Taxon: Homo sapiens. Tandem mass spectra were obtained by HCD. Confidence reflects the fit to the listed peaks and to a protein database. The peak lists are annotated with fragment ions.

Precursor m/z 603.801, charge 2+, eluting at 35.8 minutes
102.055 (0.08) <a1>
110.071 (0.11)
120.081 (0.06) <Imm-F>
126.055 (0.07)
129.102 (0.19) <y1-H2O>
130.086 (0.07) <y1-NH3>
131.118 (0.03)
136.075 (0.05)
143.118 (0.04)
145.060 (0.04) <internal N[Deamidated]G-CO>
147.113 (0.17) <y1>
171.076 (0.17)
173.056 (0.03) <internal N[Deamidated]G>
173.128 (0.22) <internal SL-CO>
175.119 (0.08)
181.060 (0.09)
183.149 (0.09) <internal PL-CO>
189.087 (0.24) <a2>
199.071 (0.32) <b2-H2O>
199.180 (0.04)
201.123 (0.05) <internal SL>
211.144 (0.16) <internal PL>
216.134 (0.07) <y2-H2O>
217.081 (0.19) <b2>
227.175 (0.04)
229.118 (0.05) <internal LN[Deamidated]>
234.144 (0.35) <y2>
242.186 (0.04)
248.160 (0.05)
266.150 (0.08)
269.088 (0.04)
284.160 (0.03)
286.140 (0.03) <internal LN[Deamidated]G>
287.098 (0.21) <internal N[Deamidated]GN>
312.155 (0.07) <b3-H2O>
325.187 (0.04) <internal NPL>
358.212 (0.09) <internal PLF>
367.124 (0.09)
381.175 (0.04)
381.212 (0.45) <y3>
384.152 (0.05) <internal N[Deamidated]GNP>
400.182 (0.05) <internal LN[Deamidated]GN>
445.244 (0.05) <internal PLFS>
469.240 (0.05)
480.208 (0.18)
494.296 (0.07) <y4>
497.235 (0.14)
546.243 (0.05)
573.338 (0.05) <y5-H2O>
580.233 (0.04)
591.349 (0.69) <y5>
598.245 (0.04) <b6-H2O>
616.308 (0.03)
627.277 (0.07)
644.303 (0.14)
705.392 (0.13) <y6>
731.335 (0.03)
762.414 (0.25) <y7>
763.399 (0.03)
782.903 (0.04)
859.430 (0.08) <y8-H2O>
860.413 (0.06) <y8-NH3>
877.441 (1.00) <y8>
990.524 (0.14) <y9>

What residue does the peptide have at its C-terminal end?
K, lysine.

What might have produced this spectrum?
ESLN[Deamidated]GNPLFSK
ID confidence: 99%

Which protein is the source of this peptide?
Ferrochelatase, mitochondrial (FECH, P22830), residues 369 to 379.